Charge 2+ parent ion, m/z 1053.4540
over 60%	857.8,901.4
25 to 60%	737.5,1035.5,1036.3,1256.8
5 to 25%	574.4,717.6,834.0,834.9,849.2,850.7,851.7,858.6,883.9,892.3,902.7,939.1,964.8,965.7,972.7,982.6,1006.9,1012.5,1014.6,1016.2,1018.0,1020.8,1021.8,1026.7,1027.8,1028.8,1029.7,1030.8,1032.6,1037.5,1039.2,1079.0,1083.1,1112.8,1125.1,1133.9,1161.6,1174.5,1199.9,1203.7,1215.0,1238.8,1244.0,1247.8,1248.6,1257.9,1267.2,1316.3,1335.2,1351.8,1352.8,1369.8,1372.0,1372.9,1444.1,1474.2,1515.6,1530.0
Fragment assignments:
  574.4 y6
  737.5 y7
  1112.8 y10
  1199.9 y11
  1256.8 y12
  1372.0 y13
  1530.0 y15
  857.8 y17(2+)
  901.4 y18(2+)
  1369.8 b13
  717.6 b7-18
  1351.8 b13-18
  850.7 y8 or b8
  1238.8 b12-18 or y12-18
  1257.9 y12 13C
  1352.8 b13-18 13C
  1372.9 y13 13C
Call: SW[Dioxidation]SPSGTDGSFDIYASDGPK, probability 85%
Modifications: dioxidation on W2
Formula: C91H128N22O36
Precursor error: +3.5 ppm
Matched intensity: 41%
Backbone bonds with an ion: 9 of 19
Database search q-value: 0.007
Source protein: Uncharacterized protein (SELMODRAFT_448733, D8T9T4)
Position in protein: 113-132
Measured neutral mass: 2104.893 Da

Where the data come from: The analysed material came from Selaginella moellendorffii. Recorded for this sample: run type: fraction series; material: green tissue; extract: native protein extract, size exclusion chromatography; fraction: SEC fraction 30. Enzyme: trypsin. Instrument used: Orbitrap Fusion Lumos. The fragment scans are low resolution (about ±0.5 m/z).